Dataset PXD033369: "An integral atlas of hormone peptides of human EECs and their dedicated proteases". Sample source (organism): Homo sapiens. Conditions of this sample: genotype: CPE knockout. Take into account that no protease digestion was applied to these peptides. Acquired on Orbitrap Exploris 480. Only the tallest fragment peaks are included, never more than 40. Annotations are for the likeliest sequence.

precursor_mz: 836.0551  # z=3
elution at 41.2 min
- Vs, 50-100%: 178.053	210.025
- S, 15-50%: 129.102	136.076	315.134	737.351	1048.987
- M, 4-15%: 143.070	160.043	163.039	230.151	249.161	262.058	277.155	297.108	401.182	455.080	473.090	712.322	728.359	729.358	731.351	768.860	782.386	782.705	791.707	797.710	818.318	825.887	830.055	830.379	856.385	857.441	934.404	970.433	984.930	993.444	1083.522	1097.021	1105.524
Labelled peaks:
ion	m/z
y2 +YD	297.11
y7	856.39
y8 +N	970.43
y9 +L	1083.52
y20³⁺	797.71
b7	729.36
b8 +K	857.44
b12²⁺	712.32
b13²⁺ +L	768.86
b14²⁺ +N	825.89
b16²⁺ +GC[+57.0215]	934.40
b17²⁺ +T	984.93
b18²⁺ +K	1048.99
b19²⁺ +I	1105.52
b19-NH3²⁺	1097.02
precursor-H2O³⁺	830.06
precursor-NH3³⁺	830.38
Y immonium	136.08
Match: DSLGREAKC[+57.0215]YNELNGC[+57.0215]TKIYD, 0.90
PTMs: carbamidomethylation on C9 and carbamidomethylation on C16; Formula: C104H164N30O38S2; Monoisotopic mass: 2505.1264 Da; Mass error: +6.8 ppm; Bonds covered: 10 of 20; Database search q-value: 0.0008; Species: Homo sapiens; Precursor neutral mass: 2505.143 Da; Order taken from the database: S2-A7, C9-E12, G15-C16, Y20-D21